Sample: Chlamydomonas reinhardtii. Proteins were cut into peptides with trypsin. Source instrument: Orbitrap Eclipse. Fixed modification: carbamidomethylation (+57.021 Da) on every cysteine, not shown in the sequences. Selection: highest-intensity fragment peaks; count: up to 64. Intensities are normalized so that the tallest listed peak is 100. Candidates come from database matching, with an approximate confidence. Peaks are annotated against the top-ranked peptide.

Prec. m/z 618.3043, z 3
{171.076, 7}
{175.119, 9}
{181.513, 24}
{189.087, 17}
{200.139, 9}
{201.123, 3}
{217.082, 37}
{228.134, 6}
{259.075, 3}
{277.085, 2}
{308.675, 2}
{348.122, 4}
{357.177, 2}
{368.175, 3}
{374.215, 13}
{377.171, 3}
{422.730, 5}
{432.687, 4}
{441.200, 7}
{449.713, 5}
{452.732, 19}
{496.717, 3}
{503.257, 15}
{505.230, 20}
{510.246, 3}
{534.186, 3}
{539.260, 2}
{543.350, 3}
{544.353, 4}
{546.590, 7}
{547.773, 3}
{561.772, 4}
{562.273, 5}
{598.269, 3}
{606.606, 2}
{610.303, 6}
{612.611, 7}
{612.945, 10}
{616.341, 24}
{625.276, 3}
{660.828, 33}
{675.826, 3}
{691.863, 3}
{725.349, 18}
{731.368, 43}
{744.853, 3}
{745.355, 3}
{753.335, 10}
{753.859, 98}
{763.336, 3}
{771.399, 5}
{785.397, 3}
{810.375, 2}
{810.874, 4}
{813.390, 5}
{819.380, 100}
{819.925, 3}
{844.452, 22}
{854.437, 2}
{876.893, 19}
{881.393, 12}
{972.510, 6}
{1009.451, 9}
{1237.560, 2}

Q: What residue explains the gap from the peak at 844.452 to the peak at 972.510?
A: The interval measures 128.058 and matches glutamine (Q), residue mass 128.059.

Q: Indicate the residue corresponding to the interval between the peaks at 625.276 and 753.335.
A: The interval measures 128.059 and matches glutamine (Q), residue mass 128.059.

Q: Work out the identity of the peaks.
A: y(1) at 175.119; y(3) at 374.215; y(4) at 503.257; y(5) at 616.341; y(5)++ at 308.675; y(6) at 731.368; y(7) at 844.452; y(7)++ at 422.730; y(8) at 972.510; y(13)++ at 813.390; b(2) at 228.134; b(3) at 357.177; b(5) at 625.276; b(6) at 753.335; b(6)++ at 377.171; b(7) at 881.393; b(7)++ at 441.200; b(8) at 1009.451; b(8)++ at 505.230; b(9)++ at 561.772; b(10) at 1237.560; b(11)++ at 675.826; b(7)-NH3++ at 432.687; b(8)-NH3++ at 496.717; a(2) at 200.139; b(9)++ M+1 at 562.273

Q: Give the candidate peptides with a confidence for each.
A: NLEHMQQQLDLEAQR - 99%

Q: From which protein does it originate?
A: Radial spoke protein 17 (RSP17, Q27YT8), residues 284 to 298.

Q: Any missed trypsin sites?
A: Missed sites: 0.